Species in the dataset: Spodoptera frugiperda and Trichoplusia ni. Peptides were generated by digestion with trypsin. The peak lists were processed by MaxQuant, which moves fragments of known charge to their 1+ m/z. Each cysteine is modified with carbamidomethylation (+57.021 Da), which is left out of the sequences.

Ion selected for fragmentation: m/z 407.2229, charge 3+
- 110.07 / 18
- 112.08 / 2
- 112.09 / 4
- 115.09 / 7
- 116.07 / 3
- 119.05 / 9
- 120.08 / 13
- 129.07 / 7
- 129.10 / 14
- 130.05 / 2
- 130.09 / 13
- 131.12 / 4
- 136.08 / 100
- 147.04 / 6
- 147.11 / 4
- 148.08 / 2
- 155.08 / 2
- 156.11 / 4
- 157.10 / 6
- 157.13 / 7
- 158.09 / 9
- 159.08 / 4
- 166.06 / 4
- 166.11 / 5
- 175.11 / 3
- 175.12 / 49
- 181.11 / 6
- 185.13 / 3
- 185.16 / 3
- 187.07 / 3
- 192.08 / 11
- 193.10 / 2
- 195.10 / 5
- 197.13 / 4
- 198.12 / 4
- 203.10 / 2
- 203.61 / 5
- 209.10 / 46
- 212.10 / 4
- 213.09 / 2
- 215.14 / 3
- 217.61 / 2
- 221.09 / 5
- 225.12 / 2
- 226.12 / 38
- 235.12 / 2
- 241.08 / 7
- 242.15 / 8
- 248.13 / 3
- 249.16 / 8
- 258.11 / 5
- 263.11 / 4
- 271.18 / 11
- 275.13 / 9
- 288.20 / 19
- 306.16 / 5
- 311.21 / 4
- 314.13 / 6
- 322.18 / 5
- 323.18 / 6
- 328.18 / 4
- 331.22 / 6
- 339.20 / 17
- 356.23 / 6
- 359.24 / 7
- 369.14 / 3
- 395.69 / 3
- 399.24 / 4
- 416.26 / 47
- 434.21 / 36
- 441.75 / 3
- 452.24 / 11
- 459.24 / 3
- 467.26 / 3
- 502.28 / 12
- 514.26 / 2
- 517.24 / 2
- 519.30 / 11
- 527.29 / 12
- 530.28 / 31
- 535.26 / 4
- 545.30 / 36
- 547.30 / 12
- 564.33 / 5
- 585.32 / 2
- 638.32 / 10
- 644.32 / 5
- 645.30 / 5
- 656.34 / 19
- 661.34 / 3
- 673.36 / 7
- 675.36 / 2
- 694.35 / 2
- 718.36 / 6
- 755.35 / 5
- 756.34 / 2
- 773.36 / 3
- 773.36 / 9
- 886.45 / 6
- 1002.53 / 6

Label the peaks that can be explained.
Imm-H (110.07), Imm-R-17 (112.09), GA internal (129.07), AL-28 internal (157.13), y1-17 (158.09), EG-28 internal (159.08), y1 (175.12), a2 (181.11), AL internal (185.13), EG internal (187.07), PQ-28 internal (198.12), b2 (209.10), b4^2 (217.61), PQ internal (226.12), HP internal (235.12), QL internal (242.15), QE internal (258.11), y2-17 (271.18), y2 (288.20), b3 (306.16), y6-18^2 (328.18), PQL internal (339.20), y3 (359.24), y4-17 (399.24), y4 (416.26), b4 (434.21), PQLQ internal (467.26), a5 (519.30), y5-18 (527.29), y5 (545.30), b5 (547.30), y6-17 (656.34), y6 (673.36), b6 (675.36)

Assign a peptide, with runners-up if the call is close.
AHPQLQEGALR (very strong)

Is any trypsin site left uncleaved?
No, none.

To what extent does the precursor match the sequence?
Taking 407.2229 as the calculated m/z, the error equals 0.0 ppm.

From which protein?
DnaJ homolog subfamily C member 13 isoform X1 (LOC118265857, A0A9R0DP39, Spodoptera frugiperda), residues 1763 to 1773; it is shared, with other genes numbering 1.

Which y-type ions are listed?
y1, y2, y3, y4, y5 and y6.